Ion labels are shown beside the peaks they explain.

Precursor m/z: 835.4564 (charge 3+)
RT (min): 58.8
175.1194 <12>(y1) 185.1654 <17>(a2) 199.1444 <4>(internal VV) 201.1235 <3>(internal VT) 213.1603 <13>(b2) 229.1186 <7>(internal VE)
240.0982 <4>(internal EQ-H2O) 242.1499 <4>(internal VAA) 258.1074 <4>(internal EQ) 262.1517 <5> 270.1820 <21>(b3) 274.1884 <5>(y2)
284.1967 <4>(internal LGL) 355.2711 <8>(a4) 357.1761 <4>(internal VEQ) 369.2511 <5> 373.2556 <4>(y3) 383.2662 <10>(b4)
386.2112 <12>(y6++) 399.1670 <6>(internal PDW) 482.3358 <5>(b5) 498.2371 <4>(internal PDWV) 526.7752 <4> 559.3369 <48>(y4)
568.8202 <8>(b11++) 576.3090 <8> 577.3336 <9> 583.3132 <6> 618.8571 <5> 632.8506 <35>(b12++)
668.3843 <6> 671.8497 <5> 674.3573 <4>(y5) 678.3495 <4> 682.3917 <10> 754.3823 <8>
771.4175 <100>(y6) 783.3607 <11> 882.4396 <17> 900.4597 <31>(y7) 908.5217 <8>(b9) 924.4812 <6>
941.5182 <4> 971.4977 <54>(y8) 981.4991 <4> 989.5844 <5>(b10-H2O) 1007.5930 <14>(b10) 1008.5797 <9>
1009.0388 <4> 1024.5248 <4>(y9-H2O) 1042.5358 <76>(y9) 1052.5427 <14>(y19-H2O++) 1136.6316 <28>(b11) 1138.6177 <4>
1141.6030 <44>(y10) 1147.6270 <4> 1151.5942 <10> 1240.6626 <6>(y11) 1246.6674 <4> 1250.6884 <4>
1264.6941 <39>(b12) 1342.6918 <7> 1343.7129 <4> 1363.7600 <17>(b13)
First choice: VLGLVTSHTVEQVVAAEPDWVVR (very strong, 99%)
Mods: none
Formula: C113H182N30O34
Calculated mass: 2503.3435 Da
Bond coverage: 18 of 22
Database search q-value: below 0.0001
Protein match: Glycerol 3-phosphatase 1 (FUG_LOCUS425984, A0A2H3HBD2)
Position in protein: 193-215
Protein's organism: Gibberella zeae
Order not fixed by the main ion series: V1-L2, T6-T9

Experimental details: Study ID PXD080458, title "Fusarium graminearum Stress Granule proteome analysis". The sample comes from Fusarium graminearum. Sample details: extract: stress granule-enriched fraction. Proteins were subjected to digestion with trypsin. Instrument of acquisition: Q Exactive.